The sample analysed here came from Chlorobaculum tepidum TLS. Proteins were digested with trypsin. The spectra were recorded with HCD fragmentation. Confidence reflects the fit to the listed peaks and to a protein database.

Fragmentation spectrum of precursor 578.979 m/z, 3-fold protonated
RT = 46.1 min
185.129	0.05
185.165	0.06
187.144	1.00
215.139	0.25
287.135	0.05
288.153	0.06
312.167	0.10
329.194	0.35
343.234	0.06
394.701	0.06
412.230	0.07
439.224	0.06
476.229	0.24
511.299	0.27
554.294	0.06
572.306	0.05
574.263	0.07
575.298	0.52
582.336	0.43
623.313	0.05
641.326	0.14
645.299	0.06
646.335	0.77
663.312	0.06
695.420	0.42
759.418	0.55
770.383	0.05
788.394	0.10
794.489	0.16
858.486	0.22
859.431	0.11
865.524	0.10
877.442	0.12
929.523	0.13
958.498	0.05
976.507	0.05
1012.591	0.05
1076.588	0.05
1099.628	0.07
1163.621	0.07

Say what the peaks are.
m/z 329.194: y3
m/z 476.229: y4
m/z 575.298: y5
m/z 288.153: y5²⁺
m/z 646.335: y6
m/z 759.418: y7
m/z 858.486: y8
m/z 929.523: y9
m/z 1076.588: y10
m/z 1163.621: y11
m/z 215.139: b2
m/z 572.306: b7
m/z 877.442: b10
m/z 976.507: b11
m/z 312.167: y3-NH3
m/z 412.230: y4-CH4SO
m/z 511.299: y5-CH4SO
m/z 582.336: y6-CH4SO
m/z 695.420: y7-CH4SO
m/z 794.489: y8-CH4SO
m/z 865.524: y9-CH4SO
m/z 1012.591: y10-CH4SO
m/z 1099.628: y11-CH4SO
m/z 554.294: b7-H2O
m/z 641.326: b8-H2O
m/z 788.394: b9-H2O
m/z 859.431: b10-H2O
m/z 958.498: b11-H2O
m/z 187.144: a2
m/z 185.129: internal IA
m/z 287.135: internal AGSA

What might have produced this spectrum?
- TIAGSAASFAVLAVM(ox)PGR [high, 99%]

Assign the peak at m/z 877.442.
The peak at m/z 877.442 comes from b10, that is, the first 10 residues (TIAGSAASFA), charge 1+.

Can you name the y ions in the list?
y3, y4, y5, y6, y7, y8, y9, y10 and y11.

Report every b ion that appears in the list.
b2, b7, b10 and b11.